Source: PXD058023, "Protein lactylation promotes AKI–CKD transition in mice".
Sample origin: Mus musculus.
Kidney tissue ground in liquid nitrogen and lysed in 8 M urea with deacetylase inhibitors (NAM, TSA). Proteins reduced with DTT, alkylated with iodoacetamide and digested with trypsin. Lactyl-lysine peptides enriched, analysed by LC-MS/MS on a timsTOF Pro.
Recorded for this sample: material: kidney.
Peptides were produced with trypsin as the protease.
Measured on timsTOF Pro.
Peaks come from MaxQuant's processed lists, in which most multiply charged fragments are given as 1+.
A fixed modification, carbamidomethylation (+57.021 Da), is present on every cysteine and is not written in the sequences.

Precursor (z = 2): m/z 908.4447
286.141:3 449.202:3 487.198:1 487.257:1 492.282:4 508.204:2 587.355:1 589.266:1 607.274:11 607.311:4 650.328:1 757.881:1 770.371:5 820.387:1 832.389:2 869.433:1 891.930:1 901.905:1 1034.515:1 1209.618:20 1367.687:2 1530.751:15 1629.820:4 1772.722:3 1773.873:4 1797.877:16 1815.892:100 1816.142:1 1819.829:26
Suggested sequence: DAVYGTPQK(hib)YDPTFK
Probability: 0.90
Other contenders: nothing close
Modifications: hydroxyisobutyrylation on K9
Formula: C84H122N18O27
Mass error: +1.2 ppm
Matched intensity: 74%
Precursor neutral mass: 1814.875 Da
Residues whose order the peaks leave open: D1-A2, G5-T6, P7-Q8, P12-K15
Fragment assignments: 286.141 b3, 449.202 b4, 492.282 y4, 589.266 b6-H2O, 607.274 b6, 607.311 y5, 770.371 y6, 832.389 b8, 1209.618 y9, 1367.687 y11, 1530.751 y12, 1629.820 y13, 1815.892 precursor